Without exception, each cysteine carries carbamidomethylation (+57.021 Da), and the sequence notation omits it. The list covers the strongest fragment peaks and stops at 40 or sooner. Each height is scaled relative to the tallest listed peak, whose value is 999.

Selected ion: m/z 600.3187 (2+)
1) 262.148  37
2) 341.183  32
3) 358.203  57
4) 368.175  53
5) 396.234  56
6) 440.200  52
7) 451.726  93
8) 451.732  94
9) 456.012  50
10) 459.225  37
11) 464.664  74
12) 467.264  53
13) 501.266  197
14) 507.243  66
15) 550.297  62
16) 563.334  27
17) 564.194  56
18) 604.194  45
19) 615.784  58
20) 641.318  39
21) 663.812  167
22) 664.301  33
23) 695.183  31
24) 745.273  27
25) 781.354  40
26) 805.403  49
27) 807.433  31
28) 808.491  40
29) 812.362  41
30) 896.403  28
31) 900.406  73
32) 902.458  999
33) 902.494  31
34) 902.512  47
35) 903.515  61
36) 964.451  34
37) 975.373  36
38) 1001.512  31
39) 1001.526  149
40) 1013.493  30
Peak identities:
mz,ion
262.148,y2
451.732,y8++
501.266,y9++
641.318,internal-PSDIDI
805.403,y7
902.458,y8
1001.526,y9
Hits:
1. TPVPSDIDISR (prob. 0.90)
Formula: C51H86N14O19
Theoretical neutral mass: 1198.6194 Da
Matched intensity: 49%
Bond coverage: 4 of 10
Protein: C-1-tetrahydrofolate synthase, cytoplasmic (MTHFD1, P11586)
Location: 314-324
Precursor neutral mass: 1198.623 Da

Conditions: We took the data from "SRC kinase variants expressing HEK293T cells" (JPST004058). Species: Homo sapiens. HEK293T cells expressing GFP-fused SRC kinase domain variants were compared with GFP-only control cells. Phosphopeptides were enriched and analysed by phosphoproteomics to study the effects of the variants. Experimental condition: strain: HEK293T; material: cell lysate; extract: TiO2 phosphopeptide enrichment. The peptides result from digestion with trypsin.